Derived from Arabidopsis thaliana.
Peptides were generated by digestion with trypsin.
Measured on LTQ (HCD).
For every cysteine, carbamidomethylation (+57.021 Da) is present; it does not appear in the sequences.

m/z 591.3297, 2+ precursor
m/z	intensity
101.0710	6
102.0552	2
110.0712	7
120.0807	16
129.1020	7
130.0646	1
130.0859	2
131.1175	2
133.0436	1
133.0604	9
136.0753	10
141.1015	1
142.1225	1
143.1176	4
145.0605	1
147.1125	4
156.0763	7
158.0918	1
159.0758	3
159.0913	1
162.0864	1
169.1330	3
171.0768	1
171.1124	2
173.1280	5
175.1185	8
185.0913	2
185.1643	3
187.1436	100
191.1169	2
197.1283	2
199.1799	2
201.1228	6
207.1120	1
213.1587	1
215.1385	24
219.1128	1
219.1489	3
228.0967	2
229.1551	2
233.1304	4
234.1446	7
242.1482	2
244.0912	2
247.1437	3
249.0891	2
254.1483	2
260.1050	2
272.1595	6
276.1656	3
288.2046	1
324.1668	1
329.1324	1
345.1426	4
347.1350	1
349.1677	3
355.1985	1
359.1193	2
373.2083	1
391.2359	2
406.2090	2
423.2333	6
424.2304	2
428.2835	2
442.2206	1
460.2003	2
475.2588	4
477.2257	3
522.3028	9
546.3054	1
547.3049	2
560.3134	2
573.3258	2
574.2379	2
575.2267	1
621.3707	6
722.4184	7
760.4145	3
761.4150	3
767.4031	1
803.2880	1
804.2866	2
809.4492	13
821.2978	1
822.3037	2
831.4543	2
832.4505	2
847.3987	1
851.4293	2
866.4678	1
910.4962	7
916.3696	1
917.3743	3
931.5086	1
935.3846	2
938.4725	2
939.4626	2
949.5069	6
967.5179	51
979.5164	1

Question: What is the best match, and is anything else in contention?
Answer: TLGTSTVVFTR (confidence 99%)

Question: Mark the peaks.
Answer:
120.0807,imm F
143.1176,internal-LG-CO
158.0918,y1-NH3
159.0758,internal-GT
171.1124,internal-LG
173.1280,internal-TV-CO
175.1185,y1
187.1436,a2
197.1283,b2-H2O
201.1228,internal-TV
215.1385,b2
219.1489,internal-VF-CO
247.1437,internal-VF
254.1483,b3-H2O
272.1595,b3
276.1656,y2
355.1985,b4-H2O
373.2083,b4
406.2090,y3-NH3
423.2333,y3
475.2588,y9-H2O 2+
522.3028,y4
621.3707,y5
722.4184,y6
809.4492,y7
910.4962,y8
949.5069,y9-H2O
967.5179,y9

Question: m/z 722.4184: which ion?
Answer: That peak, m/z 722.4184, is y6: the last 6 residues (TVVFTR), charge 1+.

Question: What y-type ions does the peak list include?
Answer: y1, y2, y3, y4, y5, y6, y7, y8 and y9.